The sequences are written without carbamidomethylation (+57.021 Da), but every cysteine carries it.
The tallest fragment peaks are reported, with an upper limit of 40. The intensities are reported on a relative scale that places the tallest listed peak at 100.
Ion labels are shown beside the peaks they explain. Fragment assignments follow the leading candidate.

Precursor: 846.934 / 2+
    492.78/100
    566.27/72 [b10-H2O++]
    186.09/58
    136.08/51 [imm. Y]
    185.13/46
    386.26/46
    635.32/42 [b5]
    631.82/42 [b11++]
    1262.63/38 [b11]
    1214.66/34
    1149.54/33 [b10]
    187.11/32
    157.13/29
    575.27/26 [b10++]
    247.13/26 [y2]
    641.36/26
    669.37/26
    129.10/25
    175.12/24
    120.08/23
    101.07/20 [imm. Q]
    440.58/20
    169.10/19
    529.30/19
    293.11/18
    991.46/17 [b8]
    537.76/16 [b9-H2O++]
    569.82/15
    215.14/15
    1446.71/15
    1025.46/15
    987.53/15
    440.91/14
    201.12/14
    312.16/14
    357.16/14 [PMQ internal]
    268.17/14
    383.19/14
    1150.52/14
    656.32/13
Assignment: RSVYEPMQTGLIAID [65%] or other [35%]
Precursor neutral mass: 1691.853 Da

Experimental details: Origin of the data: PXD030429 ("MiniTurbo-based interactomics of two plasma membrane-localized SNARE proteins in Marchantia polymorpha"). The specimen is from Marchantia polymorpha. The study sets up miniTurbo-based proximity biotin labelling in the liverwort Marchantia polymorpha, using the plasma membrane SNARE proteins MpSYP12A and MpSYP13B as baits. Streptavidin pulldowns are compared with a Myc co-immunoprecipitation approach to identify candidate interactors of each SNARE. The proteins underwent trypsin digestion. MS/MS on Q Exactive, fragmentation by HCD.